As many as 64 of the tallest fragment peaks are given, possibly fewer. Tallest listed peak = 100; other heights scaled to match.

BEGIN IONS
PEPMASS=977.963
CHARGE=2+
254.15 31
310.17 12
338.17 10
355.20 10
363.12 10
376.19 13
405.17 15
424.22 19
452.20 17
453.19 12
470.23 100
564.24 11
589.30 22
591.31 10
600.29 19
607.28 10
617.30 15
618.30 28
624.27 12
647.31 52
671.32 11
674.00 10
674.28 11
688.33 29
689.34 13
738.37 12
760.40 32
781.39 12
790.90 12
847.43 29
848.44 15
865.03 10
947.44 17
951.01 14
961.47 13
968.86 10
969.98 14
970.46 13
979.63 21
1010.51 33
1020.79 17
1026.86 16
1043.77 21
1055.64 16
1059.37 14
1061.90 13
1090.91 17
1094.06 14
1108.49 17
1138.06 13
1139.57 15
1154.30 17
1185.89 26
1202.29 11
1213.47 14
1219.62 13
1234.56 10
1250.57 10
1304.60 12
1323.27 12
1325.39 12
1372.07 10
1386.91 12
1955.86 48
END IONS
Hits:
- (+26.02)-NLTDFAEQYSIQDWAK, 0.90
PTMs: an acetaldehyde adduct on the N-terminus
Fragment matches: [(470.23, "b(4)"), (647.31, "y(5)"), (1010.51, "y(8)"), (760.40, "y(6)"), (254.15, "b(2)"), (688.33, "b(6)"), (847.43, "y(7)"), (589.30, "a(5)"), (1108.49, "b(9)"), (617.30, "b(5)"), (453.19, "b(4)-17"), (355.20, "b(3)"), (338.17, "b(3)-17"), (1250.57, "y(10)-17")]

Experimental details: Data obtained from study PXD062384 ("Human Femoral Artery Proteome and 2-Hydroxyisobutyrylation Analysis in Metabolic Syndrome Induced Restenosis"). The origin of the sample is Homo sapiens. Protease for the digest: trypsin. MS/MS acquired on timsTOF Pro. The peak lists were processed by MaxQuant, which moves fragments of known charge to their 1+ m/z.